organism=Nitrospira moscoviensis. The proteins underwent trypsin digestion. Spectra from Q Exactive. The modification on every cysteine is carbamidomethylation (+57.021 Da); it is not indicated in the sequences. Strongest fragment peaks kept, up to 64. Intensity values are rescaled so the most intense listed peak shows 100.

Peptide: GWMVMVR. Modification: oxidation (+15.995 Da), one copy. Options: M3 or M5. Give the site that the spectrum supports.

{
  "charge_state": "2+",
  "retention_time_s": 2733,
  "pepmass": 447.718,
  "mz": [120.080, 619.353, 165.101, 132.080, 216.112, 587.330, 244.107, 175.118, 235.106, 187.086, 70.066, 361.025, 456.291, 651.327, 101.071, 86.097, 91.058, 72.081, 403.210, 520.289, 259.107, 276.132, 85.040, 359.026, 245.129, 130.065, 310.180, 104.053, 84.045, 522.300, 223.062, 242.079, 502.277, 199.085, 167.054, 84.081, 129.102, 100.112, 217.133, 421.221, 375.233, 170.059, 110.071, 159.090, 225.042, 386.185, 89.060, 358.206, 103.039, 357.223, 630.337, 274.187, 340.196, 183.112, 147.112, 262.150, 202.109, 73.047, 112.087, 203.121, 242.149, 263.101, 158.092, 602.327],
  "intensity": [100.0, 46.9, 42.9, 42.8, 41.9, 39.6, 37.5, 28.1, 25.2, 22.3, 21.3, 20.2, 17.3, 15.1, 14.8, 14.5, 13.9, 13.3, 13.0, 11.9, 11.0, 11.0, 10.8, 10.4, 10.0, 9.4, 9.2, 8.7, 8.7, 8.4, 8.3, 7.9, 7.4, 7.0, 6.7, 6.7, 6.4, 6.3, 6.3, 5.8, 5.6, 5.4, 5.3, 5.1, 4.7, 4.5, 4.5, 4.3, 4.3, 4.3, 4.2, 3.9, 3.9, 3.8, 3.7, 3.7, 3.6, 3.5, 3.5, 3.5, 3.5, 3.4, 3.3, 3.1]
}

There is a fit between y3 at 421.221 and y4 at 520.289 and M5, and none between y3 at 421.221 and y4 at 520.289 and M3. The modification is assigned to M5: GWMVM(ox)VR.

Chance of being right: 0.99
Peaks accounted for:
175.12,y1
274.19,y2
421.22,y3
520.29,y4
651.33,y5
244.11,b2
158.09,y1-NH3
357.22,y3-CH4SO
403.21,y3-H2O
456.29,y4-CH4SO
502.28,y4-H2O
587.33,y5-CH4SO
216.11,a2
72.08,immonium V
104.05,immonium M
112.09,immonium R-NH3
159.09,immonium W